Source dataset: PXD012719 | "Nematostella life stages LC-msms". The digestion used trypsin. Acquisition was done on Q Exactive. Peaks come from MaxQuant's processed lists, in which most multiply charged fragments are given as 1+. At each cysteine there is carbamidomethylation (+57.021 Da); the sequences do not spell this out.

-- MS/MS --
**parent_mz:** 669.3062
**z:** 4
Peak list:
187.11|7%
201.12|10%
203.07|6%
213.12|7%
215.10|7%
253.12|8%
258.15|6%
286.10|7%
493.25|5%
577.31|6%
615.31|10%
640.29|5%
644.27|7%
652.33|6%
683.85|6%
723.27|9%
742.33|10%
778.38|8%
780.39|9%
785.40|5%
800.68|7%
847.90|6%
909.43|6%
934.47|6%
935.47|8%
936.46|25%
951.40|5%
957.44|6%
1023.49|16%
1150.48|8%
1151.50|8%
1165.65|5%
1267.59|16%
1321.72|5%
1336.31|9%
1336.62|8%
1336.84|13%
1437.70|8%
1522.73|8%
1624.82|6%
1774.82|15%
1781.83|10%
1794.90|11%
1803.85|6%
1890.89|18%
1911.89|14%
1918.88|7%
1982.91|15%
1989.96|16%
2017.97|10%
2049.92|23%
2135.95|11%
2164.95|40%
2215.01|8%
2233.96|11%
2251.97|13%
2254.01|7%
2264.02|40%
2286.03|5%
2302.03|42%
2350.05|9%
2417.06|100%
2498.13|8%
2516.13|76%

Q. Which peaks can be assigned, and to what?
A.
- y21, 2417.06
- y22, 2516.13
- y20, 2302.03
- y17, 1982.91
- y15, 1774.82
- y16, 1911.89
- y13^2+, 742.33
- y6, 723.27
- y2, 253.12
- y22-18, 2498.13
- y19, 2215.01
- y10, 1150.48
- y11^2+, 644.27
- b3, 258.15
- y8, 951.40

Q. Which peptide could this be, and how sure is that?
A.
* SAVDSTMAHYKPVHAQLDSHMDSF	confident